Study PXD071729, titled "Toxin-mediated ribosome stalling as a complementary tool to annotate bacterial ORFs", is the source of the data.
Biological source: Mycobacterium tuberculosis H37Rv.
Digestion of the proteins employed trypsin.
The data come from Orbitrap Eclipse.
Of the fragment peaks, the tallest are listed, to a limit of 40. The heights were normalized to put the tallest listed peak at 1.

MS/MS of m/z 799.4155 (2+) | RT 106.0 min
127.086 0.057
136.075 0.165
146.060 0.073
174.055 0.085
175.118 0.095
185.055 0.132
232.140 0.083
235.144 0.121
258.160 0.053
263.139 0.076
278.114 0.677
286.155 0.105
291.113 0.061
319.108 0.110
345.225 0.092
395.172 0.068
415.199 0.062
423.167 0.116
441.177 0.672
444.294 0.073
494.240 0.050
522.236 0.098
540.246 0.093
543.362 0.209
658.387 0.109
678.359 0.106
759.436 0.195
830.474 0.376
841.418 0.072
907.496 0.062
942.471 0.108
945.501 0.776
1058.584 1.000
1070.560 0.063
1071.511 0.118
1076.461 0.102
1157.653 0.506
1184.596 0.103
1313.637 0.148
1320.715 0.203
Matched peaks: 175.118 y1 +R; 232.140 y2 +G; 345.225 y3 +L; 444.294 y4 +V; 543.362 y5 +V; 658.387 y6 +D; 759.436 y7 +T; 830.474 y8 +A; 945.501 y9 +D; 1058.584 y10 +I; 1157.653 y11 +V; 1320.715 y12 +Y; 278.114 b2 +SW(+3.99); 441.177 b3 +Y; 540.246 b4 +V; 423.167 b3-18; 522.236 b4-18; 235.144 int YV-28; 263.139 int YV; 136.075 Y immonium
First choice: SW(+3.99)YVIDATDVVLGR
Estimated probability: 0.90
Modifications: oxidation to kynurenine on W2
Chemical formula: C72H112N18O23
Calculated mass: 1596.8148 Da
Share of listed intensity explained: 77%
Backbone bonds with an ion: 12 of 13
Organism: Mycobacterium tuberculosis
Precursor neutral mass: 1596.816 Da
Order not fixed by the main ion series: S1-W2